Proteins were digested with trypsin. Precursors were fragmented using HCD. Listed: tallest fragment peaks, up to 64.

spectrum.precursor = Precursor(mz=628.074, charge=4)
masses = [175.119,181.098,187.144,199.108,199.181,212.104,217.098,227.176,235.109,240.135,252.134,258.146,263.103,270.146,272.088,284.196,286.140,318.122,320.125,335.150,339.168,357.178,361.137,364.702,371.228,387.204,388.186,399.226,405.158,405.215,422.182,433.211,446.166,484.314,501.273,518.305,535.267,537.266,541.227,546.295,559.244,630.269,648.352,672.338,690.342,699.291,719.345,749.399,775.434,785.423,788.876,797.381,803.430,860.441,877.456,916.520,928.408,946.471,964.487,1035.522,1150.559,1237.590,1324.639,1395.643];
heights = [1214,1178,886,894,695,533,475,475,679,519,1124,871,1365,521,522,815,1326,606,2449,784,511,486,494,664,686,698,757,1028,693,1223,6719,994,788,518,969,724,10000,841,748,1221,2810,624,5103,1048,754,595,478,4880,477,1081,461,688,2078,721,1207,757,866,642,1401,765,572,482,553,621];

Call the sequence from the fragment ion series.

The precursor at m/z 628.074, charge 4+, has a neutral mass of 2508.267 Da.

For the y series, read from the C-terminus and start from water plus a proton (19.018):
y1 175.119: +156.101 = R
y2 335.150: +160.031 = C(+57.02)
y3 422.182: +87.032 = S
y4 535.267: +113.085 = L/I
y5 648.352: +113.085 = L/I
y6 749.399: +101.047 = T
y7 877.456: +128.057 = Q
y8 964.487: +87.031 = S
y9 1035.522: +71.035 = A
y10 1150.559: +115.037 = D
y11 1237.590: +87.031 = S
y13 1395.643: +158.053 = possibly A + S, or G + T
MH+ minus the last y ion: 1113.63 = a stretch that the mass alone does not identify

Beginning at a proton (1.007), read the b ions from the N-terminus:
b2 263.103: +262.096 = possibly D + F, or M + M
b3 320.125: +57.022 = G
b4 433.211: +113.086 = L/I
b5 546.295: +113.084 = L/I
b ion 803.430: +257.135 = possibly A + W, or E + K, or R + T
b ion 916.520: +113.090 = L/I

Given the precursor mass, the b ion at 916.520 and the y ion at 1395.643 break bonds that are 198.12 apart: possibly P + T, or V + V

These steps get as far as (262.096 Da)GLL(257.135 Da)L(198.12 Da)(158.053 Da)SDASQTLLSC(+57.02)R, leaving the gaps open. Each L may be isoleucine.

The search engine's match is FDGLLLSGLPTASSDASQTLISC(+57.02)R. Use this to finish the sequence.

262.096: FD, 262.095 by calculation
257.135: LSG, 257.138 by calculation
198.12: PT, 198.100 by calculation
158.053: AS, 158.069 by calculation
Whole peptide: calculated 2508.253 Da, measured 2508.267.

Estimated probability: 0.99
Peak identities: y1 at 175.12, internal PT-H2O at 181.10, internal PT at 199.11, internal LL-CO at 199.18, internal LL at 227.18, a2 at 235.11, internal LSG-H2O at 240.14, internal PTA-H2O at 252.13, internal LSG at 258.15, b2 at 263.10, internal PTA at 270.15, internal GLL at 284.20, internal DGL at 286.14, y2-NH3 at 318.12, b3 at 320.13, y2 at 335.15, internal PTAS at 357.18, internal ASSD at 361.14, internal LLSG at 371.23, internal ASQT at 388.19, internal DGLL at 399.23, y3-NH3 at 405.16, a4 at 405.22, y3 at 422.18, b4 at 433.21, y4 at 535.27, b5 at 546.30, y5 at 648.35, y6 at 749.40, a8 at 775.43, b8-H2O at 785.42, y15-NH3++ at 788.88, y15++ at 797.38, b8 at 803.43, y7-NH3 at 860.44, y7 at 877.46, b9 at 916.52, y8-H2O at 946.47, y8 at 964.49, y9 at 1035.52, y10 at 1150.56, y11 at 1237.59, y13 at 1395.64